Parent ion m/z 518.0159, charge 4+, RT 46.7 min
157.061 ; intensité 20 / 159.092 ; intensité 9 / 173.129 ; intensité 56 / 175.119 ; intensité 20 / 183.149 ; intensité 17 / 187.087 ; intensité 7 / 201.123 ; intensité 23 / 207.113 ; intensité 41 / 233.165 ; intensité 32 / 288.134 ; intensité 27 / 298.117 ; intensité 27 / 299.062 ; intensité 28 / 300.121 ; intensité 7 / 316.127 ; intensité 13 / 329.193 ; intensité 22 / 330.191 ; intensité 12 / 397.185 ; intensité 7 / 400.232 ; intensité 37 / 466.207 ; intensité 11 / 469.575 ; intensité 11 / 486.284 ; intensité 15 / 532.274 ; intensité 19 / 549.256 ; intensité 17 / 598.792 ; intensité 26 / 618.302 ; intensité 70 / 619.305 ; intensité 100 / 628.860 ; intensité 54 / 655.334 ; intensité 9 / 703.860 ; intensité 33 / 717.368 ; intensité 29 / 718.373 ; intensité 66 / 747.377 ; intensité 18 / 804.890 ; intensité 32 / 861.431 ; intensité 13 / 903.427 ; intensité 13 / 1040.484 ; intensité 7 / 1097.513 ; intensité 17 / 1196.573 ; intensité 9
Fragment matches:
- 175.119: y(1)
- 903.427: y(7)
- 1040.484: y(8)
- 1097.513: y(9)
- 549.256: y(9)^2
- 1196.573: y(10)
- 598.792: y(10)^2
- 655.334: y(11)^2
- 703.860: y(12)^2
- 469.575: y(12)^3
- 747.377: y(13)^2
- 804.890: y(14)^2
- 861.431: y(15)^2
- 201.123: b(2)
- 173.129: a(2)
- 300.121: int DSP
Proposed sequence: LSFIDSPIVGHDNKENQR
Probability correct: 0.99
Mods: none; Elemental formula: C89H141N27O30; Theoretical neutral mass: 2068.0338 Da; Mass error: +0.4 ppm; Share of listed intensity explained: 32%; Bond coverage: 11 of 17; Protein's organism: Mus musculus; Precursor neutral mass: 2068.034 Da; Order not fixed by the main ion series: L1-S2, D12-Q17
Likely co-fragmented peptide: EWVSMAGPR/2 at m/z 516.75, with b(2) 316.127, y(3) 329.193, y(4) 400.232, y(6) 618.302, y(7) 717.368

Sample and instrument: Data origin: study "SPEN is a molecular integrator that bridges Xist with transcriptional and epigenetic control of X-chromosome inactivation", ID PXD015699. Source species: Mus musculus. Conditions of this sample: material: nuclear extract; extract: GFP-trap immunoprecipitate. Proteins were subjected to digestion with trypsin. The instrument in this experiment was Q Exactive HF-X; ions were fragmented by HCD.